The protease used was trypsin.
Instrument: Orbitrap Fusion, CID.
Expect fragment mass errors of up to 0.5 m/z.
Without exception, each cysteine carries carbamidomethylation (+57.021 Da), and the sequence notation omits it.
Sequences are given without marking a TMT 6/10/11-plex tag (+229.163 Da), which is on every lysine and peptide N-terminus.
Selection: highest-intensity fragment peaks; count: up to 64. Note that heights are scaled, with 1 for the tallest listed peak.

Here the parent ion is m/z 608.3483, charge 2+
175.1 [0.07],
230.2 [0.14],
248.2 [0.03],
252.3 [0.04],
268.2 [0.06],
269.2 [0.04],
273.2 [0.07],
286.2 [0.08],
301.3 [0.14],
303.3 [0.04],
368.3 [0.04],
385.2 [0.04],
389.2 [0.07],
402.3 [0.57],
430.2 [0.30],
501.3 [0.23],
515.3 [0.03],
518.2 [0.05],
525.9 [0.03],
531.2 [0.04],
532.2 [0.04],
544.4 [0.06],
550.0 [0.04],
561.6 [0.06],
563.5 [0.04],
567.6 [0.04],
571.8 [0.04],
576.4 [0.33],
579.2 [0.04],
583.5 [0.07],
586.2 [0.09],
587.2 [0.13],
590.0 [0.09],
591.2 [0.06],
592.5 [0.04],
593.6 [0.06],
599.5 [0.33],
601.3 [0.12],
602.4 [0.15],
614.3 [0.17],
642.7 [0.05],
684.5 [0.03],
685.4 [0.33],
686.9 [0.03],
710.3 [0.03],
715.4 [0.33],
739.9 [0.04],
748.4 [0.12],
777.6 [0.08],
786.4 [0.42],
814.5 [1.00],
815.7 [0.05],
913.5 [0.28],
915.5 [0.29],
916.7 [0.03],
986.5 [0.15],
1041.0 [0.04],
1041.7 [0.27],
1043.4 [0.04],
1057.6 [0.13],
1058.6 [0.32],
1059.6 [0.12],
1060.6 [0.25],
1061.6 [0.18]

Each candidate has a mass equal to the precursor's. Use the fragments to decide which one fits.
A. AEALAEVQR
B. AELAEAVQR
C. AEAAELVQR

A. How many b and y ions match? 16 for A, 12 for B and 13 for C.

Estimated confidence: very strong, 99%
Peaks accounted for:
175.1: y1
273.2: a1
286.2: y2-NH3
301.3: b1
303.3: y2
402.3: y3 or a2
430.2: b2
501.3: b3
531.2: y4
599.5: precursor-H2O++
602.4: y5
614.3: b4
685.4: b5
715.4: y6
786.4: y7
814.5: b6
815.7: b6 M+1
913.5: b7
915.5: y8